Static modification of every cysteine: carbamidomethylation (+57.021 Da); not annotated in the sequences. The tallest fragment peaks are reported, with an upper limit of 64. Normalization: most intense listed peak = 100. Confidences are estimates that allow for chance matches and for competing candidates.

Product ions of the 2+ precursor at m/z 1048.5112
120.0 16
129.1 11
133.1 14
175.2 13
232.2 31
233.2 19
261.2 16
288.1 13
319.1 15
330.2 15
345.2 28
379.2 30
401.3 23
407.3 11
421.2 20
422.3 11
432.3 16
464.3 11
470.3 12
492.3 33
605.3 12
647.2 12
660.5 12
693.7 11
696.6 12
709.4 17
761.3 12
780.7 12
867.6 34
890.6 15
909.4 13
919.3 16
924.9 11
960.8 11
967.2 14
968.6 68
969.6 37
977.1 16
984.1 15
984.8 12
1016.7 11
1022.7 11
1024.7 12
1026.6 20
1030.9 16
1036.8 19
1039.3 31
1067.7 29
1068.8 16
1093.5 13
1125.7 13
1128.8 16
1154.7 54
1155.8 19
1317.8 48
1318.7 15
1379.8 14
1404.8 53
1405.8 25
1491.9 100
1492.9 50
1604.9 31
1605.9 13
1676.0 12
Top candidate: IFCALSSYSVTGTNYLSGR, probability 0.99
Calculated mass: 2095.0044 Da
Matched intensity: 63%
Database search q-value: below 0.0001
Protein's organism: Toxoplasma gondii
Measured neutral mass: 2095.008 Da
Assignments:
120.0 16 imm F
129.1 11 unknown
133.1 14 unknown
175.2 13 y1+
232.2 31 y2+
233.2 19 unknown
261.2 16 b2+
288.1 13 unknown
319.1 15 y3+
330.2 15 unknown
345.2 28 unknown
379.2 30 unknown
401.3 23 unknown
407.3 11 unknown
421.2 20 b3+
422.3 11 unknown
432.3 16 y4+
464.3 11 a4+
470.3 12 unknown
492.3 33 b4+
605.3 12 b5+
647.2 12 unknown
660.5 12 unknown
693.7 11 unknown
696.6 12 unknown
709.4 17 y6+
761.3 12 unknown
780.7 12 unknown
867.6 34 y8+
890.6 15 unknown
909.4 13 unknown
919.3 16 unknown
924.9 11 unknown
960.8 11 unknown
967.2 14 unknown
968.6 68 y9+
969.6 37 y9+ isotope
977.1 16 unknown
984.1 15 unknown
984.8 12 unknown
1016.7 11 unknown
1022.7 11 unknown
1024.7 12 unknown
1026.6 20 unknown
1030.9 16 unknown
1036.8 19 unknown
1039.3 31 prec-H2O++
1067.7 29 y10+
1068.8 16 y10+ isotope
1093.5 13 unknown
1125.7 13 unknown
1128.8 16 b10+
1154.7 54 y11+
1155.8 19 y11+ isotope
1317.8 48 y12+
1318.7 15 y12+ isotope
1379.8 14 unknown
1404.8 53 y13+
1405.8 25 y13+ isotope
1491.9 100 y14+
1492.9 50 y14+ isotope
1604.9 31 y15+
1605.9 13 y15+ isotope
1676.0 12 y16+

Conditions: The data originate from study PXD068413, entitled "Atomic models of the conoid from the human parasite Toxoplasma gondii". The sample is from Toxoplasma gondii. Digestion: trypsin. Recorded on Orbitrap Eclipse. Fragments were measured at unit resolution, so match them within 0.5 m/z.